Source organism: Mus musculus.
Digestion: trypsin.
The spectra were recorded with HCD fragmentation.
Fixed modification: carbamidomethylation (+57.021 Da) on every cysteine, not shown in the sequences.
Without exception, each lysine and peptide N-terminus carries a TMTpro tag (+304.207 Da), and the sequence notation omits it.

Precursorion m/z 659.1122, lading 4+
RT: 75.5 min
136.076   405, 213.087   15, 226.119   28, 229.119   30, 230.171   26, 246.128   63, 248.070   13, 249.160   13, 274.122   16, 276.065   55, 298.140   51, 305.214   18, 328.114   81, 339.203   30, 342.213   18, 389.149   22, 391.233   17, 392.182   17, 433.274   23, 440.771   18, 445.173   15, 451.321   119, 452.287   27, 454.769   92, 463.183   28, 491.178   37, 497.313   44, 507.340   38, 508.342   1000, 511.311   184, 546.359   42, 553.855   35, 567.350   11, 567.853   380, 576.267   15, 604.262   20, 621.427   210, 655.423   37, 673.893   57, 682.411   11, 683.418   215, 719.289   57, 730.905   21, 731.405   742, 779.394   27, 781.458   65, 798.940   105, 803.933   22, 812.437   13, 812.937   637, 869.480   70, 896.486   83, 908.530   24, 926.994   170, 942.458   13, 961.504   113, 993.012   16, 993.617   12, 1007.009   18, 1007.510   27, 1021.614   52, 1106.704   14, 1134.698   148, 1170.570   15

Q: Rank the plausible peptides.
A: QLHPQLLPDDYLDCLGK (99%)

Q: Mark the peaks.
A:
  508.342 y2
  731.405 b10(2+)
  812.937 b11(2+)
  136.076 Imm-Y
  567.853 b7(2+)
  683.418 b3
  621.427 y3
  511.311 b6(2+)
  926.994 b13(2+)
  1134.698 b7
  451.321 y1
  454.769 b5(2+)
  896.486 y5
  328.114 internal PDD
  869.480 b12(2+)
  781.458 y4
  246.128 internal CL-28
  673.893 b9(2+)
  719.289 internal PDDYLD
  276.065 internal DC
  1021.614 b6
  546.359 b2
  491.178 internal PDDY
  655.423 a3
  339.203 internal PQL
  229.119 internal LD
  226.119 internal PQ
  1007.510 b14(2+)+i
  452.287 internal PQLL
  908.530 b5
  433.274 b1
  803.933 b11-18(2+)
  389.149 internal LDC
  604.262 internal PDDYL
  1007.009 b14(2+)
  305.214 whole tag
  342.213 b3(2+)
  392.182 internal DYL
  391.233 y4(2+)
  274.122 internal CL
  213.087 internal PD
  1106.704 a7
  248.070 internal DC-28
  993.617 a6